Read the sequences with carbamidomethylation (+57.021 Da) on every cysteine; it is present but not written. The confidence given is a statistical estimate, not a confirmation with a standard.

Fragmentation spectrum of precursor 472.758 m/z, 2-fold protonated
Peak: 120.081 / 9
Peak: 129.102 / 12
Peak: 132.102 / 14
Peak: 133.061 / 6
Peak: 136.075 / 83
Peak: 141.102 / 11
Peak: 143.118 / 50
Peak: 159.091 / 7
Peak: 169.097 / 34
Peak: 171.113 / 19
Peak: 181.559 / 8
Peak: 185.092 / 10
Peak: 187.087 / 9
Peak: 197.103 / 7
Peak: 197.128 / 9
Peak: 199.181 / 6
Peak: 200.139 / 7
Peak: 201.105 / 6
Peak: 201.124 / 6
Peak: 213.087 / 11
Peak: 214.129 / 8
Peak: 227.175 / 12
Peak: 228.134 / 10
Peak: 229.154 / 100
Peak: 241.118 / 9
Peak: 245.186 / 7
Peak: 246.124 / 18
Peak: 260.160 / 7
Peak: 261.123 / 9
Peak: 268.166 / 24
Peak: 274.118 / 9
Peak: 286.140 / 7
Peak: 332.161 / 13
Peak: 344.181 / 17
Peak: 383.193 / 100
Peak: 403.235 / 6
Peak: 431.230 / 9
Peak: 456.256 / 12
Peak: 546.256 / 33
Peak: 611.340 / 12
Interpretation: GIYPAVDPL
Match probability: 99%
Elemental formula: C45H69N9O13
Bond coverage: 6 of 8
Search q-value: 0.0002
Source protein: ATP synthase F(1) complex subunit beta, mitochondrial (ATP5F1B, P06576)
Residues: 393-401
Organism: Homo sapiens
Order not shown by the fragments: G1-I2, A5-V6
Fragment matches:
* 132.102 = y1
* 229.154 = y2
* 344.181 = y3
* 611.340 = y6
* 171.113 = b2
* 431.230 = b4
* 143.118 = a2
* 403.235 = a4
* 141.102 = int(PA-28)
* 169.097 = int(PA)
* 185.092 = int(DP-28)
* 213.087 = int(DP)
* 261.123 = int(YP)
* 268.166 = int(PAV)
* 286.140 = int(AVD)
* 332.161 = int(YPA)
* 383.193 = int(PAVD)
* 136.075 = imm Y

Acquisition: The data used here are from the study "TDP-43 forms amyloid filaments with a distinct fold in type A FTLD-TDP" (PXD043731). The sample comes from Homo sapiens. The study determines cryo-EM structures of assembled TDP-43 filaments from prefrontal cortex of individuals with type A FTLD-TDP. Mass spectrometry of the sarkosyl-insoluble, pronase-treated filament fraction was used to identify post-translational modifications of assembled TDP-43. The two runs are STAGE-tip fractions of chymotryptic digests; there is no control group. The protease used was chymotrypsin. The spectra come from Orbitrap Eclipse, and fragmentation was by HCD.